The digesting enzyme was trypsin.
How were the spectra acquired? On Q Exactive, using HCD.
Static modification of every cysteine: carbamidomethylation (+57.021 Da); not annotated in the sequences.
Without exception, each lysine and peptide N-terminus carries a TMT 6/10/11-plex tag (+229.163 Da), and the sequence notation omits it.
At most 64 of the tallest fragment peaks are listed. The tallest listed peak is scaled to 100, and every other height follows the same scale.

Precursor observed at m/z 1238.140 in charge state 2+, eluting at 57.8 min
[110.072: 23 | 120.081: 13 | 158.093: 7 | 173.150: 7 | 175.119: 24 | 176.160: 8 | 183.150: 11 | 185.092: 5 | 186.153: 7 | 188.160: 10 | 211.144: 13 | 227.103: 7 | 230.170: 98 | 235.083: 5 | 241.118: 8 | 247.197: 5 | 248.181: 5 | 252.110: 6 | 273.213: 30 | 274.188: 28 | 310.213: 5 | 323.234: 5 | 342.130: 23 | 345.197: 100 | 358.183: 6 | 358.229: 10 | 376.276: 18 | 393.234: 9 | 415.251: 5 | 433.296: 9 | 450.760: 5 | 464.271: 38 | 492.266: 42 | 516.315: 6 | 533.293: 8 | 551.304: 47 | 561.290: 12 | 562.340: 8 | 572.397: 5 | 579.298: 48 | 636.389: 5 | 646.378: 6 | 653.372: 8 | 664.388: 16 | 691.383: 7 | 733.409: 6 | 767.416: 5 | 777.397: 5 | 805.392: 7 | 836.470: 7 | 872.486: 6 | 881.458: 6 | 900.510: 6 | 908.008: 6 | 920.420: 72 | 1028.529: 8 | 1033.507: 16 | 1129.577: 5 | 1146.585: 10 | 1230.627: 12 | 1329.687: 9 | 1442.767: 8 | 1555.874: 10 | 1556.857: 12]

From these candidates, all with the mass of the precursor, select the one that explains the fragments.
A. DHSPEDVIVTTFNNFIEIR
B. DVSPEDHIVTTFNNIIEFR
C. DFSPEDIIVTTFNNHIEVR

Best fit: C
Matching the b and y ions to the spectrum gives 2 for A, 2 for B and 19 for C.

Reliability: high, 99%
Fragment matches: {"y1": 175.12, "y2": 274.19, "y4": 516.32, "y5": 653.37, "y6": 767.42, "y7": 881.46, "y8": 1028.53, "y9": 1129.58, "y10": 1230.63, "y11": 1329.69, "y12": 1442.77, "y13": 1555.87, "b1": 345.20, "b2": 492.27, "b3": 579.30, "b5": 805.39, "b6": 920.42, "b7": 1033.51, "b8": 1146.59, "y1-NH3": 158.09, "b3-H2O": 561.29, "a2": 464.27, "a3": 551.30, "a5": 777.40, "internal SP": 185.09, "internal PE": 227.10, "internal NH": 252.11, "internal PED": 342.13, "immonium H": 110.07, "immonium F": 120.08, "cleaved tag": 230.17}